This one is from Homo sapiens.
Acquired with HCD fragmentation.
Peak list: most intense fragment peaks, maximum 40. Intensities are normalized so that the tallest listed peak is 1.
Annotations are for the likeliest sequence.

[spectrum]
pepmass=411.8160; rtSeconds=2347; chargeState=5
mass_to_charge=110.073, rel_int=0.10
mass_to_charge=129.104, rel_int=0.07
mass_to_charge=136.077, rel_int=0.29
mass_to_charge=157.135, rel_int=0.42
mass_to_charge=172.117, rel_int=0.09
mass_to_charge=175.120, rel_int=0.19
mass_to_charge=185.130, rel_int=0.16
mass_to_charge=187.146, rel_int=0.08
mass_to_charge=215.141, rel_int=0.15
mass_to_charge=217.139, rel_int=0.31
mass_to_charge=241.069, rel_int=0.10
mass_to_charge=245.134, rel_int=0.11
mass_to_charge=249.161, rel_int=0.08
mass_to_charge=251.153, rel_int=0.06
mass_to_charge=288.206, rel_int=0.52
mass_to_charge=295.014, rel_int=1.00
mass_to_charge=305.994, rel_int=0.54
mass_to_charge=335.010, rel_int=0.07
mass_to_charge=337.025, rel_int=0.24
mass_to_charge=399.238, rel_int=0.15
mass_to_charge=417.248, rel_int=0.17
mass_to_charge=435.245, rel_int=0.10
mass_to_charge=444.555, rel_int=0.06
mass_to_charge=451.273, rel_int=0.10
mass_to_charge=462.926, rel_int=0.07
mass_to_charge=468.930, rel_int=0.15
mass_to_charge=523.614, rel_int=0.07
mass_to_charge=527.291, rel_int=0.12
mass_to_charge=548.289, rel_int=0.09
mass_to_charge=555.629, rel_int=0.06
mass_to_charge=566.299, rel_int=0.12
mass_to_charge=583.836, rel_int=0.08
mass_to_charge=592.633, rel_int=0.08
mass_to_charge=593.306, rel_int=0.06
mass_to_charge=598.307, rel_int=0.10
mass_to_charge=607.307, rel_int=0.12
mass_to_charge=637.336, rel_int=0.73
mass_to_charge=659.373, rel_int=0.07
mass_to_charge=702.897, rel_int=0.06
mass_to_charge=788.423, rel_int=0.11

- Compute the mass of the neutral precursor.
  It comes to 2054.044 Da, via (m/z − 1.00728) × 5.

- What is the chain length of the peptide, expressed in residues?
  The peptide is 16 residues long.

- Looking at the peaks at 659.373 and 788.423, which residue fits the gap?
  Observed difference: 129.050. Matching residue: glutamate (E). Residue mass: 129.043.

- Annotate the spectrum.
  175.120 [y1 +R], 288.206 [y2 +L], 417.248 [y3 +E], 659.373 [y5 +EL], 788.423 [y6 +E], 527.291 [y8++ +HK], 583.836 [y9++ +I], 435.245 [y10+++ +H], 702.897 [y11++ +T], 468.930 [y11+++], 245.134 [b2 +ML], 399.238 [y3-H2O], 217.139 [a2], 110.073 [immonium H], 136.077 [immonium Y]

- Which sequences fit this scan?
  MLENYTHIHKEELELR (secure)

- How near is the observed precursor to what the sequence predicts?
  The deviation from the calculated m/z of 411.8124 is +8.8 ppm.